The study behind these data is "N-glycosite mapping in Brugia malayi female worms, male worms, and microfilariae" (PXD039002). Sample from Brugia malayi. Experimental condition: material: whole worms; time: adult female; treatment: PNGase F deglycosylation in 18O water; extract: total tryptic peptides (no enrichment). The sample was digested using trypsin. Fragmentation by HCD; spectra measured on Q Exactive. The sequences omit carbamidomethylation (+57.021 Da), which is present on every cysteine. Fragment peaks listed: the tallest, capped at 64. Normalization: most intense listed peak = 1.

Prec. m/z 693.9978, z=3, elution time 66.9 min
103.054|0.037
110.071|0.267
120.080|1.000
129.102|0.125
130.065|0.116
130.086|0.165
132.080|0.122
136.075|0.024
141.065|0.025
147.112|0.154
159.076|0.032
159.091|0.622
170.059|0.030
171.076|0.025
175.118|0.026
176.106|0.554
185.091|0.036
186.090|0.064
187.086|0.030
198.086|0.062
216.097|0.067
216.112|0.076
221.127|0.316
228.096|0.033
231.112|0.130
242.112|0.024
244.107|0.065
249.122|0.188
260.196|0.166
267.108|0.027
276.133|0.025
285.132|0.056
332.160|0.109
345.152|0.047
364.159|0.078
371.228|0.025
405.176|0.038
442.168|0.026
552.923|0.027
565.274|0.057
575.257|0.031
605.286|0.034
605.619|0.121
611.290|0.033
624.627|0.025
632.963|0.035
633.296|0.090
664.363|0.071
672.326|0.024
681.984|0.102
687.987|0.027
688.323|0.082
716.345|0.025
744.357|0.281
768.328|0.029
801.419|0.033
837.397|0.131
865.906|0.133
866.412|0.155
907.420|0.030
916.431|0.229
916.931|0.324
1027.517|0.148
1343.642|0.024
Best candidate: FTTGWGSTNTPEHFQELK
Probability: 99%
Mods: none
Calculated monoisotopic mass: 2078.9698 Da
Precursor mass error: +0.9 ppm
Bonds covered: 10 of 17
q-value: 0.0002
Protein match: ATP synthase subunit d, mitochondrial (Bma-atp-5, A0A0J9XXH7)
Residues: 157-174
Protein's organism: Brugia malayi
Stretches of unproven order: F1-T2, G6-S7, T8-T10, P11-E12, F14-E16
Assignments: F immonium at 120.080 | W immonium at 159.091 | y(16)^2+ 13C at 916.931 | a(2) at 221.127 | y(13)^2+ at 744.357 | H immonium at 110.071 | y(16)^2+ at 916.431 | b(2) at 249.122 | y(2) at 260.196 | y(1)-NH3 at 130.086 | y(15)^2+ 13C at 866.412 | y(1) at 147.112 | y(8) at 1027.517 | y(15)^2+ at 865.906 | y(14)^2+ at 837.397 | b(2)-H2O at 231.112 | y(1)-H2O at 129.102 | b(3)-H2O at 332.160 | precursor-NH3^3+ at 688.323 | int PEH at 364.159 | int GW-CO at 216.112 | y(5) at 664.363 | int TN at 216.097 | int GW at 244.107 | int TN-H2O at 198.086 | int HF at 285.132 | int TGW at 345.152 | int FQE at 405.176 | y(16)^3+ at 611.290 | y(6) at 801.419 | int TG at 159.076 | b(5)-H2O at 575.257 | y(16)-H2O^2+ at 907.420 | int PEHFQE at 768.328 | precursor-H2O^3+ at 687.987 | int EH at 267.108 | y(3)-H2O at 371.228 | int FQ at 276.133 | int TG-H2O at 141.065 | y(11)^2+ at 672.326 | y(11) at 1343.642